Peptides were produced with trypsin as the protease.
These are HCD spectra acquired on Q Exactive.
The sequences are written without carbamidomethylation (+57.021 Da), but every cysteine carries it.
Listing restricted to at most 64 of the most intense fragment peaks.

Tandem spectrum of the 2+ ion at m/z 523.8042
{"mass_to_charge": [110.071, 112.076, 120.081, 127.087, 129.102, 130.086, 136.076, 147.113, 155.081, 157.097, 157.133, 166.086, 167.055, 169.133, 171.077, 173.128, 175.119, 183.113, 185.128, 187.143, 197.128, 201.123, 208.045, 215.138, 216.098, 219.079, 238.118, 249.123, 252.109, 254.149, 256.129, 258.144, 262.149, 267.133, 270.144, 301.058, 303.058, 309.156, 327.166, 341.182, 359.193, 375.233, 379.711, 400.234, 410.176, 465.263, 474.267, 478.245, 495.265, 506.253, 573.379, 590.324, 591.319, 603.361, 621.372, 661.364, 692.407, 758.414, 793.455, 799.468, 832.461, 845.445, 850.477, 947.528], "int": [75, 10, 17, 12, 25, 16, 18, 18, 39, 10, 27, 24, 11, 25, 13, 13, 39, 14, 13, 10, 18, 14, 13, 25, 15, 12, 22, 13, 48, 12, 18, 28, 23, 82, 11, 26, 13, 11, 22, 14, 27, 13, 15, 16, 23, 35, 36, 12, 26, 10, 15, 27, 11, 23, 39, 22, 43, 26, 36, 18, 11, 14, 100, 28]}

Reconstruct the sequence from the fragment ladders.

Since the precursor at m/z 523.8042 has charge 2+, its neutral mass is 1045.594 Da.

Reading the y ions from the C-terminus, with water plus a proton (19.018) as the start:
y1 175.119: +156.101 = R
y2 262.149: +87.030 = S
y3 375.233: +113.084 = L/I
y5 621.372: +246.139 = a gap (could be F + V, in either order)
y6 692.407: +71.035 = A
y7 793.455: +101.048 = T
y8 850.477: +57.022 = G
y9 947.528: +97.051 = P
Final y -> MH+: 99.07 = V

From a start of one proton (1.007), the b ions read from the N-terminal end:
b2 197.128: +196.121 = a gap (could be P + V, in either order)
b3 254.149: +57.021 = G

Partial sequence: VPGTA(246.139 Da)LSR. Each L may be isoleucine.

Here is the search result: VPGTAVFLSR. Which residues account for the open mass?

246.139 Da is VF, whose residues add up to 246.137.
The whole peptide comes to 1045.592 Da, against 1045.594 measured.

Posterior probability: 0.99
Annotation: 120.08 Imm-F, 169.13 a2, 175.12 y1, 197.13 b2, 238.12 int. PGT-H2O, 254.15 b3, 256.13 int. PGT, 262.15 y2, 327.17 int. PGTA, 375.23 y3, 465.26 y9-H2O++, 474.27 y9++, 603.36 y5-H2O, 621.37 y5, 692.41 y6, 793.46 y7, 832.46 y8-H2O, 850.48 y8, 947.53 y9